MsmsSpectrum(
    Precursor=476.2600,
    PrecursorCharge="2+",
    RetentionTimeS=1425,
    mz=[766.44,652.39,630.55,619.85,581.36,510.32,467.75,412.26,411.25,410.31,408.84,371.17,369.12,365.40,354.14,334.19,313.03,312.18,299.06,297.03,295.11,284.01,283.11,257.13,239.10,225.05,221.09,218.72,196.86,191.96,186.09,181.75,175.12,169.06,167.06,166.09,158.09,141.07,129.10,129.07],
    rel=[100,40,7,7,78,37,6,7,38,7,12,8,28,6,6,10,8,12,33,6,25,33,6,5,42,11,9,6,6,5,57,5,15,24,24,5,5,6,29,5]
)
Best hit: GQNAAVVHR
Estimated confidence: very likely, 90%
Mods: none; Precursor mass error: +0.9 ppm; Bonds covered: 7 of 8; Source protein: Torsin-1A-interacting protein 1 (TOR1AIP1, Q5JTV8); Protein positions: 472-480; Protein's organism: Homo sapiens; Observed mass: 950.505 Da
Explained peaks: 158.09 -> a2 | 169.06 -> b2-NH3 | 175.12 -> y1 | 186.09 -> b2 | 257.13 -> NAA internal | 283.11 -> b3-NH3 | 312.18 -> y2 | 354.14 -> b4-NH3 | 371.17 -> b4 | 411.25 -> y3 | 467.75 -> prec-NH3 2+ | 510.32 -> y4 | 581.36 -> y5 | 652.39 -> y6 | 766.44 -> y7

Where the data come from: The sample comes from Homo sapiens. The data were collected using HCD fragmentation.